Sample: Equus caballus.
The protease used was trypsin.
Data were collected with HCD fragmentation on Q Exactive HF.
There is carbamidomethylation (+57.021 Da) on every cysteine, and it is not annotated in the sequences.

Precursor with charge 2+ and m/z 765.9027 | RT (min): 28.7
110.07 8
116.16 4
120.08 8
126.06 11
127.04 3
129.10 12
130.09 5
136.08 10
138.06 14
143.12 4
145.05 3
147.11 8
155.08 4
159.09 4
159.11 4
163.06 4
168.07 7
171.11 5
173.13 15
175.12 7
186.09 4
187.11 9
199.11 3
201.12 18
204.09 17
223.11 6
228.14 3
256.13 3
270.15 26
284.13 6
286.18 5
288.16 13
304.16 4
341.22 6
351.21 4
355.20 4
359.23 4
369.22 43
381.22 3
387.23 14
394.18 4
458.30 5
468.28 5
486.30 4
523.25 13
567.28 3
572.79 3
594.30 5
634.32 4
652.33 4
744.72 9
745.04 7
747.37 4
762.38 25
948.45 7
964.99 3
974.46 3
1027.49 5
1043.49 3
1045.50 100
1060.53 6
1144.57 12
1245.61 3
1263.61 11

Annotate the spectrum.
{"147.11": "y1", "394.18": "y3", "594.30": "y5", "762.38": "y7", "948.45": "y9", "1045.50": "y10", "523.25": "y10^2", "1144.57": "y11", "572.79": "y11^2", "201.12": "b2", "288.16": "b3", "387.23": "b4", "486.30": "b5", "129.10": "y1-18", "130.09": "y1-17", "1027.49": "y10-18", "270.15": "b3-18", "369.22": "b4-18", "468.28": "b5-18", "173.13": "a2", "359.23": "a4", "155.08": "internal PG", "159.11": "internal SV-28", "187.11": "internal SV", "256.13": "internal PAS", "284.13": "internal PGE", "286.18": "internal SVV"}

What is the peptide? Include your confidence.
{"SLSVVPGEPASISCK": 0.99}

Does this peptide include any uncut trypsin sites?
None.

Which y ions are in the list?
y1, y3, y5, y7, y9, y10 and y11.